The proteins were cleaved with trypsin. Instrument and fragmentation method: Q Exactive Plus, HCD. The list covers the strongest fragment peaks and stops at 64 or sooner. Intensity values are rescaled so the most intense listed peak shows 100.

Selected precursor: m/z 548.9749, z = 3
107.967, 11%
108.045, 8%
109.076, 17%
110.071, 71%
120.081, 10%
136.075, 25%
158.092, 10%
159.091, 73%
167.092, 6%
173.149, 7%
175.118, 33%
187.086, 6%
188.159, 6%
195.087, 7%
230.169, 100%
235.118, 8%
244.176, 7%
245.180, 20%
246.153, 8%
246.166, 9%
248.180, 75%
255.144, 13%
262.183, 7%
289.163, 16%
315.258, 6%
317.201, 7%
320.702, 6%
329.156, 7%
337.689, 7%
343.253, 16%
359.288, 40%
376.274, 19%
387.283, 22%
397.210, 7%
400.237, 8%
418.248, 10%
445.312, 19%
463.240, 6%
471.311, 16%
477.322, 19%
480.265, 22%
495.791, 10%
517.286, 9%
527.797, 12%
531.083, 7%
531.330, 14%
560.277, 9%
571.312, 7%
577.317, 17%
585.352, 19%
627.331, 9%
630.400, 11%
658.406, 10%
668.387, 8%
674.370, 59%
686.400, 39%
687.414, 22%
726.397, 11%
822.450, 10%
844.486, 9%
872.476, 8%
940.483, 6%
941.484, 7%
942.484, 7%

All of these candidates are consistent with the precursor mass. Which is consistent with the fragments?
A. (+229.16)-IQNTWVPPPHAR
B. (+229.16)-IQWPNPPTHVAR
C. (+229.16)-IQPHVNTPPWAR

(+229.16)-IQNTWVPPPHAR, listed as A. For the b and y ions, the match counts are 12 for A, 4 for B and 5 for C.

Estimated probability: 99%
Matched peaks: 110.071 [immonium H], 158.092 [y(1)-NH3], 159.091 [immonium W], 175.118 [y(1)], 230.169 [whole tag], 246.153 [y(2)], 289.163 [y(5)²⁺], 315.258 [a(1)], 337.689 [y(6)²⁺], 343.253 [b(1)], 463.240 [y(4)-NH3], 471.311 [b(2)], 480.265 [y(4)], 577.317 [y(5)], 585.352 [b(3)], 658.406 [a(4)], 668.387 [b(4)-H2O], 674.370 [y(6)], 686.400 [b(4)], 844.486 [a(5)], 872.476 [b(5)], 942.484 [y(8)-NH3]